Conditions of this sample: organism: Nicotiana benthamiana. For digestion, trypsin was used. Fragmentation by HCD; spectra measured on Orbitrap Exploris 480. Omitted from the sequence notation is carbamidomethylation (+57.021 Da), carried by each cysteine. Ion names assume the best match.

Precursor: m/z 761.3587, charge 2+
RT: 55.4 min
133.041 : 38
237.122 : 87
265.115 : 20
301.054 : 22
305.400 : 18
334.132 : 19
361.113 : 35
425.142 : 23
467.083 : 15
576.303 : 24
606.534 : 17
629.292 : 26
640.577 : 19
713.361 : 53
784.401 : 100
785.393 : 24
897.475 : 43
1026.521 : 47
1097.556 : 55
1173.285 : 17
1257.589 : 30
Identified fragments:
- 576.303: y5
- 713.361: y6 +H
- 784.401: y7 +A
- 897.475: y8 +I
- 1026.521: y9 +E
- 1097.556: y10 +A
- 1257.589: y11 +C
- 629.292: y11^2
- 265.115: b2 +TY
- 425.142: b3 +C
- 237.122: a2
- 361.113: int CAE
- 133.041: imm(C(cam))
Likeliest peptide: TYCAEIAHNVSTR 0.99
Modifications: only the fixed ones | Molecular formula: C63H100N20O22S | Monoisotopic mass: 1520.7042 Da | Precursor mass error: -0.9 ppm | Bonds covered: 7 of 12 | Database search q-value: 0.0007 | Observed mass: 1520.703 Da | Residues whose order the peaks leave open: T1-Y2, N9-R13